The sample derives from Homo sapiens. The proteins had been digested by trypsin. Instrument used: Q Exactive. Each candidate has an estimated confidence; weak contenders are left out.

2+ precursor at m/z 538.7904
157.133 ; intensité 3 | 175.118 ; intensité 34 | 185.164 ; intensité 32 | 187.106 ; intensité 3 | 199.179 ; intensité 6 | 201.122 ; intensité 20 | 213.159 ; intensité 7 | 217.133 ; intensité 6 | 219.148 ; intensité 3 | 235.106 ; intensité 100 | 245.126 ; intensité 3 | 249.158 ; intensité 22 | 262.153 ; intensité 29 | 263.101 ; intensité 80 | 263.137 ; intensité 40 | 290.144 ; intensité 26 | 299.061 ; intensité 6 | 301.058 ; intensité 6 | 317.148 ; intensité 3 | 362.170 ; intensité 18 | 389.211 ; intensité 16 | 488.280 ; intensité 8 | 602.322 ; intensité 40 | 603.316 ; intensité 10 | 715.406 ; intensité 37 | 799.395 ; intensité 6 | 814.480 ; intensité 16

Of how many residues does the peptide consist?
9 residues long.

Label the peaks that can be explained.
175.118 y1 +R, 290.144 y2 +N[+0.9840], 389.211 y3 +V, 488.280 y4 +V, 602.322 y5 +N, 715.406 y6 +I, 814.480 y7 +V, 263.101 b2 +N[+0.9840]F, 362.170 b3 +V, 235.106 a2, 185.164 int(VI-CO), 213.159 int(VI)

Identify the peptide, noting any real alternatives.
- N[+0.9840]FVINVVN[+0.9840]R	98%

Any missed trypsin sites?
It has none.